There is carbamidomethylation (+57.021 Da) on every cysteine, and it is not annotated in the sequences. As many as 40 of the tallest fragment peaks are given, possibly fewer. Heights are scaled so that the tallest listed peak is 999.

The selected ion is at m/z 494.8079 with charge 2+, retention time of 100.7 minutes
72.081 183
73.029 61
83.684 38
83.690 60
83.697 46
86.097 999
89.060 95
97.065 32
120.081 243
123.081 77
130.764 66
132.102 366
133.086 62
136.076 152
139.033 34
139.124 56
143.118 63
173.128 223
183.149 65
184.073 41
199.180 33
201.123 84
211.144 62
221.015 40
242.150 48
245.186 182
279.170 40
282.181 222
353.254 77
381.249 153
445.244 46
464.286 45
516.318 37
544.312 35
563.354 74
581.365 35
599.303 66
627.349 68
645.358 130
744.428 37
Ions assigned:
y1 +I 132.10
y2 +L 245.19
b2 +SL 201.12
b6 645.36
b7 +V 744.43
b6-H2O 627.35
a2 173.13
int. PI-CO 183.15
int. PI 211.14
int. PIA 282.18
int. PIAV 381.25
int. YPIA 445.24
immonium V 72.08
immonium L/I 86.10
immonium Y 136.08
Putative IDs:
1. SLYPIAVLI	0.95
PTMs: none
Theoretical neutral mass: 987.6005 Da
Precursor error: +0.8 ppm
Explained intensity: 66%
Bond coverage: 4 of 8
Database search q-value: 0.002

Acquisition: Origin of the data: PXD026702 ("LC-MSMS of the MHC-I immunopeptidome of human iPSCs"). Sample origin: Homo sapiens. Sample preparation did not include digestion with a protease. For these measurements the instrument was Q Exactive HF.